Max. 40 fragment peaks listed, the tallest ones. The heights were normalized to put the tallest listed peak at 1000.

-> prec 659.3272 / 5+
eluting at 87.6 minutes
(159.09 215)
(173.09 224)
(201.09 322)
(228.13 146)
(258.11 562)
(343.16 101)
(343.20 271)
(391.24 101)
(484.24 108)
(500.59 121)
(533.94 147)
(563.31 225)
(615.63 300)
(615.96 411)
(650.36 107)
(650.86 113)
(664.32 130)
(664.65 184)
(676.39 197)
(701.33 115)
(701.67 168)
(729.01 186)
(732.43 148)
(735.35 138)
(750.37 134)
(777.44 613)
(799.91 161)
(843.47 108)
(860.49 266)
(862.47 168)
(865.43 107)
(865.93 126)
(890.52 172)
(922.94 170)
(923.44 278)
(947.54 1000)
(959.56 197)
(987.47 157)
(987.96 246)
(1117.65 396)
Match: GVNRHEHHPLHGQVMDEQTMVQDILLMK (90%)
Mods: none | Precursor mass error: -2.0 ppm | Intensity explained: 39% | Neutral mass: 3291.600 Da | Stretches of unproven order: G1-H8, P9-Q13, T19-M20, D23-L25, L26-K28
Matched peaks: b16(3+) 13C 615.96; b16(3+) 615.63; b16(2+) 13C 923.44; y7 860.49; b17(2+) 13C 987.96; y8 959.56; b16(2+) 922.94; b18(3+) 13C 701.67; b14(2+) 799.91; b17(2+) 987.47; y6 732.43; b13(2+) 750.37; b15(2+) 13C 865.93; b13(3+) 500.59; b18(3+) 701.33; b8(2+) 484.24; y7-NH3 843.47; b15(2+) 865.43; y3 391.24; internal VQD 343.16
Likely interfering peptide: AEGLGLTLSSLEK/2 at m/z 659.37, with b2 201.09; b3 258.11; y5 563.31; y6 676.39; y7 777.44; y8 890.52; y9 947.54; y11 1117.65

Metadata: The sample originates from Arabidopsis thaliana. Experimental condition: genotype: DCS3 overexpression (HA tag); treatment: immunoprecipitation bait DCS3 (HA tag). Enzyme: trypsin. Instrument = Orbitrap Fusion; fragmentation = HCD.